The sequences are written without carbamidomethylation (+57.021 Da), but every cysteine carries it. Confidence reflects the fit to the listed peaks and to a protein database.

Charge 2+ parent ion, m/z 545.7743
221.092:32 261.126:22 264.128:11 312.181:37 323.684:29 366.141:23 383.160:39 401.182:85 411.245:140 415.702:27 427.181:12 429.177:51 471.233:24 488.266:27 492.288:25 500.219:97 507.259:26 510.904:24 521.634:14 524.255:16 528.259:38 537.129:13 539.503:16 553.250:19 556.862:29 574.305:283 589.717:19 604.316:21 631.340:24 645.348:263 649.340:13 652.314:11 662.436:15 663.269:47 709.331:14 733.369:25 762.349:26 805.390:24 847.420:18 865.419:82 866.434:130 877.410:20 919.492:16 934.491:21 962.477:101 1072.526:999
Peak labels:
y2: 312.18
y3: 411.25
y4: 574.31
y5: 645.35
y7: 865.42
y8: 962.48
b4-NH3: 429.18
b5-NH3: 500.22
b6-NH3: 663.27
b7-NH3: 762.35
int(AYVH): 471.23
Candidate peptides:
1. QPGYAYVHR	0.99
Molecular formula: C50H71N15O13 | Monoisotopic mass: 1089.5356 Da | Intensity explained: 38% | Cleavages seen: 6 of 8 | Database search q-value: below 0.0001 | Taxon: Caulobacter vibrioides | Order taken from the database: G3-Y4, H8-R9

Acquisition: Organism(s): Caulobacter vibrioides NA1000. Sample conditions: strain: NA1000; material: whole cells. The proteins were cleaved with trypsin. What were the spectra measured on? timsTOF Pro.